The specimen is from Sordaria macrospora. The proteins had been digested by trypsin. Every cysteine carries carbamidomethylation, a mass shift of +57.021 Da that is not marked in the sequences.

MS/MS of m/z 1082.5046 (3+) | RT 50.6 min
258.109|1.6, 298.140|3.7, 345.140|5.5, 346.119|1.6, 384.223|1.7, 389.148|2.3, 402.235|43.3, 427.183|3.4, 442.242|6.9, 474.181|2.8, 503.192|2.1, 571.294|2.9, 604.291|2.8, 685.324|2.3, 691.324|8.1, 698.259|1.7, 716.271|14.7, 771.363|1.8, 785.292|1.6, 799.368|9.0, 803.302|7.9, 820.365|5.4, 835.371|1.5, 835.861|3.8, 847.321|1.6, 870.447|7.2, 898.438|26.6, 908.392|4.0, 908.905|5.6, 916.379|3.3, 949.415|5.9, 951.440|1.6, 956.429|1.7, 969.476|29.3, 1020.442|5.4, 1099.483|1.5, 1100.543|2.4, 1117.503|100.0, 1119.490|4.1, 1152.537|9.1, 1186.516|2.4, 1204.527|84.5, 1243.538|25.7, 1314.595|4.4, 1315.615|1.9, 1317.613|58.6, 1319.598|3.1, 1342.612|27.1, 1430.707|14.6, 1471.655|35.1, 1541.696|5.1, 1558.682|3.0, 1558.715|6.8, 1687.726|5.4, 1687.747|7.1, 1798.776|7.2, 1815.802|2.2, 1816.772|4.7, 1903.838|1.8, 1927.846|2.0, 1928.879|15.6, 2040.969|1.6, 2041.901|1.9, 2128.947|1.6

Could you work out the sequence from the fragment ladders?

Precursor: m/z 1082.5046; charge: 3+; neutral mass: 3244.492 Da.

Starting from water plus a proton (19.018), the y series reads from the C-terminus:
y(n) 402.235: +383.217 = a gap that this step does not resolve
y(n) 604.291: +202.056 = perhaps D + S (order unknown)
y(n) 691.324: +87.033 = S
y(n) 820.365: +129.041 = E
y(n) 949.415: +129.050 = E
y(n) 1020.442: +71.027 = A
y(n) 1117.503: +97.061 = P
y(n) 1204.527: +87.024 = S
y(n) 1317.613: +113.086 = L/I
y(n) 1430.707: +113.094 = L/I
MH+ exceeds the last y ion by 1814.79, corresponding to a gap that this step does not resolve

The b ions, taken from the N-terminus, build up from a proton (1.007):
b(n) 442.242: +441.235 = a gap that this step does not resolve
b(n) 571.294: +129.052 = E
b(n) 685.324: +114.030 = possibly N, or G + G
b(n) 799.368: +114.044 = N
b(n) 898.438: +99.070 = V
b(n) 969.476: +71.038 = A
b(n) 1243.538: +274.062 = perhaps C(+57.02) + N (order unknown)
b(n) 1342.612: +99.074 = V
b(n) 1471.655: +129.043 = E
b(n) 1558.682: +87.027 = S
b(n) 1687.726: +129.044 = E
b(n) 1815.802: +128.076 = Q
b(n) 1928.879: +113.077 = L/I

These singly charged ions give only part of the sequence: <441.235>E<114.030>NVA<274.062>VESEQLLSPAEES<202.056><383.217>. L = Leu or Ile.

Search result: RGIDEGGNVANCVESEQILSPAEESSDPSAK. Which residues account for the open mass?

Gap 441.235 -> RGID (441.234)
Gap 114.030 -> GG (114.043)
Gap 274.062 -> NC[Carbamidomethyl] (274.074)
Gap 202.056 -> SD (202.059)
Gap 383.217 -> PSAK (383.217)
Peptide mass: 3244.479 Da (calculated).

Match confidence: 0.99
Interpreted peaks: 402.235 (y4+) | 604.291 (y6+) | 691.324 (y7+) | 820.365 (y8+) | 949.415 (y9+) | 1020.442 (y10+) | 1117.503 (y11+) | 1204.527 (y12+) | 1317.613 (y13+) | 1430.707 (y14+) | 442.242 (b4+) | 571.294 (b5+) | 685.324 (b7+) | 799.368 (b8+) | 898.438 (b9+) | 969.476 (b10+) | 1243.538 (b12+) | 1342.612 (b13+) | 1471.655 (b14+) | 1558.682 (b15+) | 1687.726 (b16+) | 1815.802 (b17+) | 908.392 (b17++) | 1928.879 (b18+) | 384.223 (y4-H2O+) | 1099.483 (y11-H2O+) | 1186.516 (y12-H2O+) | 771.363 (y15-NH3++) | 835.371 (b16-H2O++) | 835.861 (b16-NH3++) | 1798.776 (b17-NH3+) | 956.429 (b18-NH3++) | 1541.696 (b30-NH3++) | 258.109 (int(EQ)) | 298.140 (int(PAE)) | 345.140 (int(SEQ)) | 346.119 (int(ANC)) | 389.148 (int(CVE)) | 427.183 (int(PAEE)) | 474.181 (int(ESEQ)) | 503.192 (int(NCVE))